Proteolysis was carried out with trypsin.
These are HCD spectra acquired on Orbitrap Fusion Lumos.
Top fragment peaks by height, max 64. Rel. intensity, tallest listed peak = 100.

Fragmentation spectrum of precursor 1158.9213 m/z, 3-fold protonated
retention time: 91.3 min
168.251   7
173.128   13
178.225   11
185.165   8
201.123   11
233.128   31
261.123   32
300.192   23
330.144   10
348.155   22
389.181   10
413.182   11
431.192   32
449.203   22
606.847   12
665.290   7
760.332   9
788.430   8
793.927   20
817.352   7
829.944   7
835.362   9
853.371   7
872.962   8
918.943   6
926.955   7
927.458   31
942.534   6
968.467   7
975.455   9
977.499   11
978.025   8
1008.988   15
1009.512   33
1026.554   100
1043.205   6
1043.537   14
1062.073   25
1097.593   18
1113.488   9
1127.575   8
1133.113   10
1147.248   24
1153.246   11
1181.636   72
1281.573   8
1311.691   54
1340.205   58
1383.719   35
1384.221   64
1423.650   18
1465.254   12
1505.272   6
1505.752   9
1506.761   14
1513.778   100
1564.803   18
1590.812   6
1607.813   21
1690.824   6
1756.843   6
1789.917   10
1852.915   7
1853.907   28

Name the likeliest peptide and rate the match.
PYSTPYSGPYPAAAPPLSAPNYPTISRPLIC(+57.02)R (0.99)

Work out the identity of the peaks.
1026.554 (y18²⁺), 1513.778 (y28²⁺), 1181.636 (y22²⁺), 1384.221 (y26²⁺+i), 1340.205 (y25²⁺), 1311.691 (y24²⁺), 1383.719 (y26²⁺), 431.192 (b4-H2O), 261.123 (b2), 233.128 (a2), 1062.073 (y19²⁺), 348.155 (b3), 449.203 (b4), 1607.813 (y30²⁺), 793.927 (y13²⁺), 1097.593 (y20²⁺), 1423.650 (b14), 1043.537 (y29³⁺+i), 173.128 (int(LS-CO)), 606.847 (y10²⁺), 1465.254 (y27²⁺), 1153.246 (precursor-NH3³⁺), 201.123 (int(LS)), 330.144 (b3-H2O), 1133.113 (y21²⁺), 1113.488 (b10), 1505.752 (b29-NH3²⁺), 835.362 (b8-H2O), 1281.573 (b12), 872.962 (y15²⁺), 978.025 (y17²⁺), 665.290 (int(PYSGPY)), 853.371 (b8), 1043.205 (y29³⁺)